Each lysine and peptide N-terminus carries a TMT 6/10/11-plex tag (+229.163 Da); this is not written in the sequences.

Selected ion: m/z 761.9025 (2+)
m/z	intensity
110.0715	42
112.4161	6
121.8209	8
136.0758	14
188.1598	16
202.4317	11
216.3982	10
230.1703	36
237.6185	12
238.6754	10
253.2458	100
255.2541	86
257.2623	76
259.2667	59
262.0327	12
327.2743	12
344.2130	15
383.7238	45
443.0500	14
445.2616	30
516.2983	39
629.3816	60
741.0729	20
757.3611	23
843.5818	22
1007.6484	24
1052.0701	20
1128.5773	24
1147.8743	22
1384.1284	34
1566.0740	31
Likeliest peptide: NTALHYAAGYGR
Estimated confidence: probable, 90%
Elemental formula: C65[13C]4H104N19[15N]O19; Monoisotopic mass: 1521.7891 Da; Share of listed intensity explained: 28%; Bond coverage: 5 of 11; Protein match: STI1/HOP DP domain-containing protein (KIW84_056463, A0A9D4X3A9)
Annotated peaks: b4 (629.38) | imm. H (110.07) | b3 (516.30) | cleaved tag (230.17) | b2 (445.26) | y7 (757.36) | b1 (344.21) | imm. Y (136.08)

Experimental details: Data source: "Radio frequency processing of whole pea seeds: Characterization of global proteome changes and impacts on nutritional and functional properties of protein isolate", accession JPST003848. Taxonomy: Lathyrus oleraceus subsp. oleraceus. Conditions of this sample: material: seed protein isolate. The digesting enzyme was trypsin. The data come from Q Exactive.